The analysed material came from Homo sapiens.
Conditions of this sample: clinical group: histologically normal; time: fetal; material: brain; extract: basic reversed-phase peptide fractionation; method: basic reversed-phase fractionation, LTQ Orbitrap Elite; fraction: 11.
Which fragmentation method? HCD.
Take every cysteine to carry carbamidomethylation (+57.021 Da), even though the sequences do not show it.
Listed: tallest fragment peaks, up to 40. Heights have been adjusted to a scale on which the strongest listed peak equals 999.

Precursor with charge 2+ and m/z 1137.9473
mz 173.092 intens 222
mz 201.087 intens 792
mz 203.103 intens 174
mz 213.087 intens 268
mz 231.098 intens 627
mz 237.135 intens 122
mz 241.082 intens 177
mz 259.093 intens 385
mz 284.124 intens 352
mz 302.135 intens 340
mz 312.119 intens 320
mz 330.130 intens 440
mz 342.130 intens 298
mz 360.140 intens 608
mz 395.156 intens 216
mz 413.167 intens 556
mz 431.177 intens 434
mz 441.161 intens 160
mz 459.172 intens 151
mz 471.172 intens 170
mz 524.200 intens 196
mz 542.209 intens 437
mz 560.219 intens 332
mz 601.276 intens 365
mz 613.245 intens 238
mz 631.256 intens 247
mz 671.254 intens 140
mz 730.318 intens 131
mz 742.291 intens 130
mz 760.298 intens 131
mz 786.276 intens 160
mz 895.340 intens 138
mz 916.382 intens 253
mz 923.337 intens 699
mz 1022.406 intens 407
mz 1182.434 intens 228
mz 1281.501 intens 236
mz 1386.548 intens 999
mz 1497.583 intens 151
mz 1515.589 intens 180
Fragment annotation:
ion	m/z
y5	601.28
y6 +E	730.32
y8 +GE	916.38
y12	1386.55
y13 +E	1515.59
b2 +AE	201.09
b3 +T	302.14
b4 +E	431.18
b5 +E	560.22
b6 +A	631.26
b7 +E	760.30
y13-H2O	1497.58
b3-H2O	284.12
b4-H2O	413.17
b5-H2O	542.21
b6-H2O	613.25
b7-H2O	742.29
a2	173.09
int(ET-CO)	203.10
int(ET-H2O)	213.09
int(ET)	231.10
int(HV)	237.14
int(EE-H2O)	241.08
int(EE)	259.09
int(EEA-H2O)	312.12
int(EEA)	330.13
int(ETE-H2O)	342.13
int(ETE)	360.14
int(EEAE)	459.17
int(PEED)	471.17
Peptide call: AETEEAEEPEEDGEEHVCVS
Conf.: very strong
Modifications: only the fixed ones | Molecular formula: C90H135N23O44S | Error: +2.0 ppm | Intensity explained: 80% | Cleavages seen: 10 of 19 | From protein: Microtubule-associated protein 1B (MAP1B, P46821) | Position in protein: 946-965 | Order not fixed by the main ion series: A1-E2, P9-D12, G13-E14, H16-S20